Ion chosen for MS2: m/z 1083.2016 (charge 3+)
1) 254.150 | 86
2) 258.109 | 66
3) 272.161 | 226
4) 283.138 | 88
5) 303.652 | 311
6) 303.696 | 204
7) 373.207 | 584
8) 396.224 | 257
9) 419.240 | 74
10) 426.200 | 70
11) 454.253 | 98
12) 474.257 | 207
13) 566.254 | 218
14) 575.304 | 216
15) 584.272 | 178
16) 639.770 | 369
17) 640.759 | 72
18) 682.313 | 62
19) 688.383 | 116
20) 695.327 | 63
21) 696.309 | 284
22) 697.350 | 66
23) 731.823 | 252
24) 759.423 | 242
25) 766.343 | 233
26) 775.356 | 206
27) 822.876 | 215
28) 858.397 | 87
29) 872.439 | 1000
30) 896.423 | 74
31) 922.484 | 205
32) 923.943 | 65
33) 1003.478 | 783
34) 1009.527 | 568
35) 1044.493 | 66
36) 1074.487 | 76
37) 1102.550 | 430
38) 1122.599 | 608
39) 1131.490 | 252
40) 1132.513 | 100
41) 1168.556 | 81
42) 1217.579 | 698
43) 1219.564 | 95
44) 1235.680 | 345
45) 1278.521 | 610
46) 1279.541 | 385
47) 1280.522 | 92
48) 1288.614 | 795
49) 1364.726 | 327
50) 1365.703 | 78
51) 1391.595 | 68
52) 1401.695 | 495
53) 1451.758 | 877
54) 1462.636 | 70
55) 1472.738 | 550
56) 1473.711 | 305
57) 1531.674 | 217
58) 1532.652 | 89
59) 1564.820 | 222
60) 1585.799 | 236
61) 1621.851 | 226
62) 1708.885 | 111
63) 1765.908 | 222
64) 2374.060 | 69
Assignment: IPGQPSDYSEGM[Oxidation]IASLLALADVMPTGYHAAR (80%) or PIGQPSDYSEGM[Oxidation]IASLLALADVMPTGYHAAR (20%)
The order of two neighbouring residues is in doubt.
Measured neutral mass: 3246.583 Da
Peaks accounted for (first sequence): 454.253 -> y4, 872.439 -> y8, 1003.478 -> y9 +M, 1102.550 -> y10 +V, 1217.579 -> y11 +D, 1288.614 -> y12 +A, 1401.695 -> y13 +L, 1472.738 -> y14 +A, 1585.799 -> y15 +L, 396.224 -> b4, 695.327 -> b7 +PSD, 858.397 -> b8 +Y, 1074.487 -> b10 +SE, 1131.490 -> b11 +G, 1278.521 -> b12 +M[Oxidation], 1391.595 -> b13 +I, 1462.636 -> b14 +A, 1531.674 -> b15-H2O, 1532.652 -> b15-NH3, 283.138 -> int PGQ
Probably co-isolated: SLAEGSGLSEIISYALTTPEK (2+, m/z 1083.56): 272.161 -> b3, 373.207 -> y3, 474.257 -> y4, 575.304 -> y5, 688.383 -> y6, 759.423 -> y7, 922.484 -> y8, 1122.599 -> y10, 1364.726 -> y12, 1451.758 -> y13

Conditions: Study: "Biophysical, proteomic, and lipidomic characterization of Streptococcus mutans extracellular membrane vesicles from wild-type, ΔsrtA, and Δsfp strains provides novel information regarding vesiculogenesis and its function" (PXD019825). The sample was obtained from Streptococcus mutans serotype C. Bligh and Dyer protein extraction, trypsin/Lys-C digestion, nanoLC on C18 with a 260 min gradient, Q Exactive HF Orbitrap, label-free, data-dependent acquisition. Sample details: material: cytoplasmic membrane; medium: Terleckyj defined medium; genotype: wild type. The enzyme used for digestion was trypsin. Analysis was carried out on Q Exactive HF.